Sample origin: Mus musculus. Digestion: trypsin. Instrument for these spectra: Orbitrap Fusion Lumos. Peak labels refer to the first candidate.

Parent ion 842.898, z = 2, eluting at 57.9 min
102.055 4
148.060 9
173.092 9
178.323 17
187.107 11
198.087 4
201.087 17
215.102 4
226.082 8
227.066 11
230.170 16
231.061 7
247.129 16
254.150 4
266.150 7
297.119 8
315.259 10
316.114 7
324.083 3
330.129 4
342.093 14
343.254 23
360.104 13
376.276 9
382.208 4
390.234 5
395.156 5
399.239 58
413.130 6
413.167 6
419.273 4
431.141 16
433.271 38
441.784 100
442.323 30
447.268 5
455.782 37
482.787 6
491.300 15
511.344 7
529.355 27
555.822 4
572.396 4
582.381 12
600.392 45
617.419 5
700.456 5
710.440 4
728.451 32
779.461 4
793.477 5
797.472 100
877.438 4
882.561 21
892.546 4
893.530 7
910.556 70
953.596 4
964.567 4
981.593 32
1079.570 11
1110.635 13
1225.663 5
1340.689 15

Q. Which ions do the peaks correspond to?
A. [(102.055, "immonium E"), (148.060, "y1"), (173.092, "internal-AE-CO"), (187.107, "internal-VS"), (201.087, "internal-AE"), (215.102, "internal-DV"), (230.170, "tag ion"), (231.061, "internal-DD"), (247.129, "y2"), (315.259, "a1"), (316.114, "internal-AED"), (330.129, "internal-DDV"), (342.093, "internal-EDD-H2O"), (343.254, "b1"), (360.104, "internal-EDD"), (431.141, "internal-AEDD"), (442.323, "b2"), (511.344, "b3-H2O"), (529.355, "b3"), (572.396, "a4"), (582.381, "b4-H2O"), (600.392, "b4"), (700.456, "a5"), (710.440, "b5-H2O"), (728.451, "b5"), (797.472, "b6-H3PO4"), (877.438, "b6-H2O"), (910.556, "b7-H3PO4"), (981.593, "b8-H3PO4"), (1079.570, "b8"), (1110.635, "b9-H3PO4"), (1225.663, "b10-H3PO4"), (1340.689, "b11-H3PO4")]

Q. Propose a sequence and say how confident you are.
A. [+229.1629]-IVSAQS[+79.9663]LAEDDVE
Reliability: 0.99

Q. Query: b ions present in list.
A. b1, b2, b3, b4, b5 and b8.